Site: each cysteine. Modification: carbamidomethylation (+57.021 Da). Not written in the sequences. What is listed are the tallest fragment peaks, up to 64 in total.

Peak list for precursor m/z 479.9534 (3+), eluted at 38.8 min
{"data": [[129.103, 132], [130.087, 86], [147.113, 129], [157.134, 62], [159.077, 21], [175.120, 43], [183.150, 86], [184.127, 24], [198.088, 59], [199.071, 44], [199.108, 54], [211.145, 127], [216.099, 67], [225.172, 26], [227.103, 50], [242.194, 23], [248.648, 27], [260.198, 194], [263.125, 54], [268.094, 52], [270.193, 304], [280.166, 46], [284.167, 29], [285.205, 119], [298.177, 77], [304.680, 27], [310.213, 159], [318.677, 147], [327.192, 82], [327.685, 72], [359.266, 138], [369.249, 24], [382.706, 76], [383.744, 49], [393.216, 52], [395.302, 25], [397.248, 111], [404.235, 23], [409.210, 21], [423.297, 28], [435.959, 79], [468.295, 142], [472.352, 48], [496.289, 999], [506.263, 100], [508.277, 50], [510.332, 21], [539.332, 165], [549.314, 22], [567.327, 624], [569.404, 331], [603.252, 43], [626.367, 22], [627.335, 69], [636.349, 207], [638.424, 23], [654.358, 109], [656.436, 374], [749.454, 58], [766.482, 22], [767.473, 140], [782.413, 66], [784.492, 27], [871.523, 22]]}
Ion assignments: 147.113 [y1 +K], 260.198 [y2 +L], 359.266 [y3 +V], 472.352 [y4 +L], 569.404 [y5 +P], 285.205 [y5++], 656.436 [y6 +S], 784.492 [y7 +Q], 871.523 [y8 +S], 270.193 [b2 +RL], 184.127 [b3++ +P], 496.289 [b4 +E], 248.648 [b4++], 567.327 [b5 +A], 284.167 [b5++], 654.358 [b6 +S], 327.685 [b6++], 782.413 [b7 +Q], 129.103 [y1-H2O], 130.087 [y1-NH3], 638.424 [y6-H2O], 766.482 [y7-H2O], 767.473 [y7-NH3], 383.744 [y7-H2O++], 175.120 [b3-H2O++], 549.314 [b5-H2O], 636.349 [b6-H2O], 318.677 [b6-H2O++], 382.706 [b7-H2O++], 468.295 [a4], 539.332 [a5], 626.367 [a6], 159.077 [internal AS], 183.150 [internal LP-CO], 198.088 [internal SQ-H2O], 199.108 [internal PE-CO], 211.145 [internal LP], 216.099 [internal SQ], 227.103 [internal PE], 280.166 [internal SPL-H2O], 298.177 [internal SPL], 310.213 [internal PLV], 397.248 [internal SPLV], 423.297 [internal PLVL]
Putative peptide: RLPEASQSPLVLK
Reliability: 0.99
Mods: none
Molecular formula: C64H112N18O19
Calculated monoisotopic mass: 1436.8351 Da
Error: +2.3 ppm
Share of listed intensity explained: 86%
Protein: Metastasis-associated protein MTA1 (MTA1, Q13330)
Location: 515-527
Species: Homo sapiens
Precursor neutral mass: 1436.838 Da
Residues the ladder does not order: R1-L2

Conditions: Taxon: Homo sapiens. Frag. method: HCD.